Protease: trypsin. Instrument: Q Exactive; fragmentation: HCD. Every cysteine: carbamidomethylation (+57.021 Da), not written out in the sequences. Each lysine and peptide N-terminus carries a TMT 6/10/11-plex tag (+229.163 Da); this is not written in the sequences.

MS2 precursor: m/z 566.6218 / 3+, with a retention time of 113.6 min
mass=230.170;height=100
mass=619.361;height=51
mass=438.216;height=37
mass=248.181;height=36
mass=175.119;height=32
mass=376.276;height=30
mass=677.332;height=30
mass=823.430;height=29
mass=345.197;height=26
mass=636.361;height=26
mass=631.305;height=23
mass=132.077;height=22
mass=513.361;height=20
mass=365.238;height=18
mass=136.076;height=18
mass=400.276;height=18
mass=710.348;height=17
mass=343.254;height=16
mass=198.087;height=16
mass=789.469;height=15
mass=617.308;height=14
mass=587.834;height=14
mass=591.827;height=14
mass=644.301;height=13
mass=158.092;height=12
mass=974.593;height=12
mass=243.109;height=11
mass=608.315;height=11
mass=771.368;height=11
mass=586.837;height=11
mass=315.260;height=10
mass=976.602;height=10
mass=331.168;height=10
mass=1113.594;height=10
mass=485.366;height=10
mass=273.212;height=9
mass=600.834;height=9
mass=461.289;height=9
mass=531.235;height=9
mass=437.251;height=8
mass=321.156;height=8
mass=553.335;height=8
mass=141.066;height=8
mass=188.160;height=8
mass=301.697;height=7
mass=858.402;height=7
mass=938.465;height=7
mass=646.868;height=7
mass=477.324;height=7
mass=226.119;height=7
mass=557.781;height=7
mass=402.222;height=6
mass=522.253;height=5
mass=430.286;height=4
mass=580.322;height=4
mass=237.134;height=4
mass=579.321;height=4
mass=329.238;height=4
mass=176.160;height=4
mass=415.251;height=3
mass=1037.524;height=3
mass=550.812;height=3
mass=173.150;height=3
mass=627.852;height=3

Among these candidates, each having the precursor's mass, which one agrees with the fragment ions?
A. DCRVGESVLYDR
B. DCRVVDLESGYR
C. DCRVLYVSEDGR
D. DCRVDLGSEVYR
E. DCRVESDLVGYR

Result: D, DCRVDLGSEVYR. Matched ions (b and y): 6 for A, 6 for B, 7 for C, 11 for D and 6 for E.

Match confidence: 99%
Ion assignments:
y1: 175.119
y3: 437.251
y6: 710.348
y7: 823.430
y8: 938.465
y9: 1037.524
y11++: 677.332
b1: 345.197
b3++: 331.168
b5++: 438.216
b9++: 631.305
y1-NH3: 158.092
y2-NH3: 321.156
b3-NH3: 644.301
b5-NH3: 858.402
b8-H2O++: 557.781
internal-CRVD: 531.235
imm. Y: 136.076
cleaved tag: 230.170